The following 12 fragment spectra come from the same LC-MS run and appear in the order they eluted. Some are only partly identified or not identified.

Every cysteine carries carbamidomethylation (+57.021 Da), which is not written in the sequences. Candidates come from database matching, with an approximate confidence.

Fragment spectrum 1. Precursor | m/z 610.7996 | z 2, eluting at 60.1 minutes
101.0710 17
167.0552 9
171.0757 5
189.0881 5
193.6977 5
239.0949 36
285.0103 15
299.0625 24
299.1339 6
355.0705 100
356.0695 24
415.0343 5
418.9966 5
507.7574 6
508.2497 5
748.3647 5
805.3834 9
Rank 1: TSTSTRNYYK [0.35]
Measured neutral mass: 1219.585 Da
Fragment matches: 507.7574 -> y8-H2O++ | 508.2497 -> y8-NH3++ | 748.3647 -> b7 | 171.0757 -> b2-H2O | 189.0881 -> b2

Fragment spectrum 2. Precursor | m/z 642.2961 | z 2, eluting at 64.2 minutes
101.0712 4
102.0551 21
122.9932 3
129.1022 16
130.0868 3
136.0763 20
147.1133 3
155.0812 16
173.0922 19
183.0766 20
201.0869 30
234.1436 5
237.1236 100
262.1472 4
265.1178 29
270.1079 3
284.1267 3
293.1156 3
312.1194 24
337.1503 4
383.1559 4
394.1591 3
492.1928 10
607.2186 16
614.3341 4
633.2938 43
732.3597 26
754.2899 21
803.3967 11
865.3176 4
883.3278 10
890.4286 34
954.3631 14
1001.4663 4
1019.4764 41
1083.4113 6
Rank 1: none found
Measured neutral mass: 1282.578 Da

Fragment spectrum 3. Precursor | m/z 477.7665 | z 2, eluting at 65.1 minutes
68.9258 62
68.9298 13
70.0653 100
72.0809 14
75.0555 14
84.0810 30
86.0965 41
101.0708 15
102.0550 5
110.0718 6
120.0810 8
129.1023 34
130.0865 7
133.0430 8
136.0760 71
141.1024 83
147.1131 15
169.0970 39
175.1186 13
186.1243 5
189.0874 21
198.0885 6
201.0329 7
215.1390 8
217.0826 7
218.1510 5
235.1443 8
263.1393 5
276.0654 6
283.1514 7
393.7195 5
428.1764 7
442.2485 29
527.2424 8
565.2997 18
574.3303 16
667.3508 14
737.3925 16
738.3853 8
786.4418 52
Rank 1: unidentified
Measured neutral mass: 953.518 Da

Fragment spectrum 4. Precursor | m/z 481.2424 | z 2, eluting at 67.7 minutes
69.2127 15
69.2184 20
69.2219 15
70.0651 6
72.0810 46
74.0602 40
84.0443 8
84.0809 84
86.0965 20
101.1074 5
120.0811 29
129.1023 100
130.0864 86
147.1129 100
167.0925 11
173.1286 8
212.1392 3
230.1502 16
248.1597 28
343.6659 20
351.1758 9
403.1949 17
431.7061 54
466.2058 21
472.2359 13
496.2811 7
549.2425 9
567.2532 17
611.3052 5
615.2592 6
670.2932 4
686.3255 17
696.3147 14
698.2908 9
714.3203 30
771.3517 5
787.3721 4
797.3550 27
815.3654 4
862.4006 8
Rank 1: no reliable match
Measured neutral mass: 960.470 Da

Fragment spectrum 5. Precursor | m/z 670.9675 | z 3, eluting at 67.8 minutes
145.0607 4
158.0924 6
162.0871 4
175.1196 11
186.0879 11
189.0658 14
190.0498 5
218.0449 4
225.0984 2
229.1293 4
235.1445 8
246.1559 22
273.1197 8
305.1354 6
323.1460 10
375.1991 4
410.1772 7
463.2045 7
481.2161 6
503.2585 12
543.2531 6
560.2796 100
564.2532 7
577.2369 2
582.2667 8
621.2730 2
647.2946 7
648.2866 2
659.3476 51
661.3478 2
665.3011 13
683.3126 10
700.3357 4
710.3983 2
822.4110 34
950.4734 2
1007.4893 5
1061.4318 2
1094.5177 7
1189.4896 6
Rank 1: not identified
Measured neutral mass: 2009.881 Da

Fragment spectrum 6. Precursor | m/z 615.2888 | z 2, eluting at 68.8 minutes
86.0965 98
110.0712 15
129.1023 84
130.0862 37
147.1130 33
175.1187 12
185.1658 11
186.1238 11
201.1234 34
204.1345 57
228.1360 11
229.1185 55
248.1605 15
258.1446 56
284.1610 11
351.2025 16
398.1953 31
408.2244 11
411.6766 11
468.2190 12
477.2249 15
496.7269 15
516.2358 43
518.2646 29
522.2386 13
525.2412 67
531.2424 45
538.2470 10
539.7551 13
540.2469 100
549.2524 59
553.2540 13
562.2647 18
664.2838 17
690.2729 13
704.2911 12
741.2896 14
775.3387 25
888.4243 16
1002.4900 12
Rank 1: unknown
Measured neutral mass: 1228.563 Da

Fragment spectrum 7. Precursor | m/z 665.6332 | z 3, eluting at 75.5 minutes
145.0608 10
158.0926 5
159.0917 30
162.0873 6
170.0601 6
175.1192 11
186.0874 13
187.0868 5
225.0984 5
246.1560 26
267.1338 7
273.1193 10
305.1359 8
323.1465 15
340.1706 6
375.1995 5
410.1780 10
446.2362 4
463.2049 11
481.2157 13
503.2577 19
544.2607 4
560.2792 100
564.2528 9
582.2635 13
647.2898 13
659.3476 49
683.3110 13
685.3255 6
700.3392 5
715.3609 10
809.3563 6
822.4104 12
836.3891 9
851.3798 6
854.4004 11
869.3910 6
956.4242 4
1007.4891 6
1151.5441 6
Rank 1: no peptide assigned
Measured neutral mass: 1993.878 Da

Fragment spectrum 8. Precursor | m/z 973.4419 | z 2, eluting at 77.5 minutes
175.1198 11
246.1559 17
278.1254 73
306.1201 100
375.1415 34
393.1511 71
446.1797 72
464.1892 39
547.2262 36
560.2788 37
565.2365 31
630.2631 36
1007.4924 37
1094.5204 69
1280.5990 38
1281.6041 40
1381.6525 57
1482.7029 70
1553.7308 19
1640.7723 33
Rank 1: not identified
Measured neutral mass: 1944.869 Da

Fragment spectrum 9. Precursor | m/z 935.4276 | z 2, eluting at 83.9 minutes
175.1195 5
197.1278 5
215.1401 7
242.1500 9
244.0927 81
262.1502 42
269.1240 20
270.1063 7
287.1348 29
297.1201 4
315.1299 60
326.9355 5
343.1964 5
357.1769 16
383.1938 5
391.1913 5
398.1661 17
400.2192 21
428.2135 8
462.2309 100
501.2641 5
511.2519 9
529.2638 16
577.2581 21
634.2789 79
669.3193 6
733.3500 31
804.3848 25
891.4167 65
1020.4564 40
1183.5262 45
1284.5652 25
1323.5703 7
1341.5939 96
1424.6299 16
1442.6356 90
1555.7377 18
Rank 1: no confident match
Measured neutral mass: 1868.841 Da

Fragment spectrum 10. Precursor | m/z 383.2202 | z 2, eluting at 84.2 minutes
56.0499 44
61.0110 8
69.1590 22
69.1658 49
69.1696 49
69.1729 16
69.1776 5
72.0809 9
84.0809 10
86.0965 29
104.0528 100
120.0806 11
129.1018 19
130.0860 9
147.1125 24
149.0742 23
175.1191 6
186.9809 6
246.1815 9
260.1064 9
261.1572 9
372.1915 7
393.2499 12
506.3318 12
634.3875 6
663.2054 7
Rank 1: none found
Measured neutral mass: 764.426 Da

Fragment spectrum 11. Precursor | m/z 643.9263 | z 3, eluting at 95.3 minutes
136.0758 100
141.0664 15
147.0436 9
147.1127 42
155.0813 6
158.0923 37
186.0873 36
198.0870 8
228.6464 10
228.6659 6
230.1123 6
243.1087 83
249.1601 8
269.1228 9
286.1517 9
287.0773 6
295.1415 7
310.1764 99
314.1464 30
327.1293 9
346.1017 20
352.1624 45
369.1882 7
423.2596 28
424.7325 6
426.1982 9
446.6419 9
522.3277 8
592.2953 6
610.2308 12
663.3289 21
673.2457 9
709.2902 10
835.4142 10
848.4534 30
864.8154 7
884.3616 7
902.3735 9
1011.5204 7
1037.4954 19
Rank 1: unidentified
Measured neutral mass: 1928.757 Da

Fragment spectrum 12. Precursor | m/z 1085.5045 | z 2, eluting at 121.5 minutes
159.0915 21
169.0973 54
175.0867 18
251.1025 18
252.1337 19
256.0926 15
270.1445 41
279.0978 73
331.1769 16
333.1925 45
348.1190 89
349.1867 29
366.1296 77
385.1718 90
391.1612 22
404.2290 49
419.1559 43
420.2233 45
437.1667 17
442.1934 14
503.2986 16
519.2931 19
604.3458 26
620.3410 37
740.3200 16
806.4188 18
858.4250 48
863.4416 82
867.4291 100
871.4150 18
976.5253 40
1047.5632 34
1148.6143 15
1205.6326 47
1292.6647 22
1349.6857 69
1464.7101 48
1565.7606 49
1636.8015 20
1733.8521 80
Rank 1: no peptide assigned
Measured neutral mass: 2168.994 Da

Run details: Source organism: Caenorhabditis elegans. The study asks how C. elegans encodes a learned salt concentration, and seeks neuronal targets of the kinase PKC-1. Neuron-specific proteins were biotinylated by pan-neuronal TurboID and enriched with streptavidin. Total and phosphopeptide profiles were then compared between pkc-1 loss-of-function mutants and worms expressing gain-of-function pkc-1 pan-neuronally, in triplicate. The sample: material: whole animals, neuronal proteins labelled by TurboID; genotype: pkc-1(nj3) loss of function; pan-neuronal TurboID; time: young adult; extract: streptavidin-enriched proteins, total peptides. Cleavage enzyme: trypsin. Spectra were acquired by HCD fragmentation; the instrument was Q Exactive HF.